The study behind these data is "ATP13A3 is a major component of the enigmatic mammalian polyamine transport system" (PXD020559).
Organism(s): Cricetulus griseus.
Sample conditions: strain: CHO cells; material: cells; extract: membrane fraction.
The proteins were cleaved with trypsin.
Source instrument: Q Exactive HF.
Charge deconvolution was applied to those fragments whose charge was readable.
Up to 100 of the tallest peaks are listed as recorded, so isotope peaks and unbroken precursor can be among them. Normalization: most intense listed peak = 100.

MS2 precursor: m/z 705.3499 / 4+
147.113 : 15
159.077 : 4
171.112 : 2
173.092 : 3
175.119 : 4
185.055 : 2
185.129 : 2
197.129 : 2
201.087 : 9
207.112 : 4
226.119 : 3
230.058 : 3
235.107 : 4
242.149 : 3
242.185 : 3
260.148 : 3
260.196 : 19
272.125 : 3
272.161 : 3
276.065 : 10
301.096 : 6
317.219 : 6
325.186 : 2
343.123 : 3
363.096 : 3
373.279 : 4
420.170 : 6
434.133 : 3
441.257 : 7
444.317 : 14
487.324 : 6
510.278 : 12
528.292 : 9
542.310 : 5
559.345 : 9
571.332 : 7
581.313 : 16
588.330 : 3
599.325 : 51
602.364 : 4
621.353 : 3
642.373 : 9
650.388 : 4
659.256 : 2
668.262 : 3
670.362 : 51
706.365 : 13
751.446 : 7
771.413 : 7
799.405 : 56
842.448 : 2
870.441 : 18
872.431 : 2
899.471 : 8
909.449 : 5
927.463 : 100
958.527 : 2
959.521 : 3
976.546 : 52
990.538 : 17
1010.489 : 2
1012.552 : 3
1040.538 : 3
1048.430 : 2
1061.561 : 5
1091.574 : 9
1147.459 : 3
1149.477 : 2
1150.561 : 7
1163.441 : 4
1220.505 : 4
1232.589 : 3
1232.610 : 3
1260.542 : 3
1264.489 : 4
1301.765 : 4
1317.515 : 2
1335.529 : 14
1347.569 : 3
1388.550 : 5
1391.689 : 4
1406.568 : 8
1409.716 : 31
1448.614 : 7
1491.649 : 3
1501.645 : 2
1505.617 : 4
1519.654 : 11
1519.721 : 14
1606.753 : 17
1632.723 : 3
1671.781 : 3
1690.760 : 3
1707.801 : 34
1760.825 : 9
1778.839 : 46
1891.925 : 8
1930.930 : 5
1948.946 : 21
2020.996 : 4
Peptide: RAAAASAAEAGIATSGTEGERDTDDALLK
Confidence: 99%
Formula: C114H192N36O47 | Theoretical neutral mass: 2817.3741 Da | Error: -1.3 ppm | Order not shown by the fragments: R1-A5, G16-E18, G19-D24
Peak annotations:
y1: 147.113
y2: 260.196
y3: 373.279
y4: 444.317
y5: 559.345
y11: 1232.610
y14: 1519.721
y15: 1606.753
y16: 1707.801
y17: 1778.839
y18: 1891.925
y19: 1948.946
y20^2: 1010.489
b5: 441.257
b6: 528.292
b7: 599.325
b8: 670.362
b9: 799.405
b10: 870.441
b11: 927.463
b12: 1040.538
y2-H2O: 242.185
y8-H2O: 872.431
y16-NH3: 1690.760
y17-H2O: 1760.825
y19-H2O: 1930.930
b6-H2O: 510.278
b7-H2O: 581.313
b11-H2O: 909.449
a7: 571.332
a9: 771.413
a10: 842.448
a11: 899.471
a12: 1012.552
int(AS): 159.077
int(GI): 171.112
int(AT): 173.092
int(IA): 185.129
int(AE): 201.087
int(AGI): 242.149
int(AAE): 272.125